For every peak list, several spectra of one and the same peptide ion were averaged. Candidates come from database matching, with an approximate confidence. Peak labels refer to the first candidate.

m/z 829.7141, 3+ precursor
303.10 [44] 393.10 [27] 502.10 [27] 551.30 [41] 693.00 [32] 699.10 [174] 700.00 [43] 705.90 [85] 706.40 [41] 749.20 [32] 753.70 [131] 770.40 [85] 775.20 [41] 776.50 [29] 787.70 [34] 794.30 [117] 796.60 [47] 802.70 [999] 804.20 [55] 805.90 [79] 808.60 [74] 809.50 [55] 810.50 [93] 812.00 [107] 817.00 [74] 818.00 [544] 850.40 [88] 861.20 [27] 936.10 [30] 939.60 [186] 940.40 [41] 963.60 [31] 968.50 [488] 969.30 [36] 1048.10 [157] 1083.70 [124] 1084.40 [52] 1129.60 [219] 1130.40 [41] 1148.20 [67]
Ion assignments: 303.10 is y2 +KR | 749.20 is y6 | 850.40 is y7 +T | 963.60 is y8 +I | 705.90 is y11++ +YM(ox)H | 770.40 is y12++ +E | 805.90 is y13++ +A | 939.60 is y16++ +PIG | 1048.10 is y18++ +C(cam)G | 699.10 is y18+++ | 1129.60 is y19++ +Y | 393.10 is b3 +QTY | 810.50 is b14-H2O++ | 1148.20 is b20-H2O++ | 753.70 is y19+++ or b13-H2O++
Shortlist:
* QTYC(cam)GPIGAEYM(ox)HITSTEEKR (very high, 99%)
Modified residues: carbamidomethylation on C4 and oxidation on M12
Molecular formula: C105H163N29O37S2
Intensity explained: 32%
Protein: 2-oxoglutarate dehydrogenase E1 component (sucA, P0AFG3)
Residues: 162-182

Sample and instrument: Organism: Escherichia coli. Ion dissociation was performed by CID. Fragment m/z values are accurate only to about 0.5.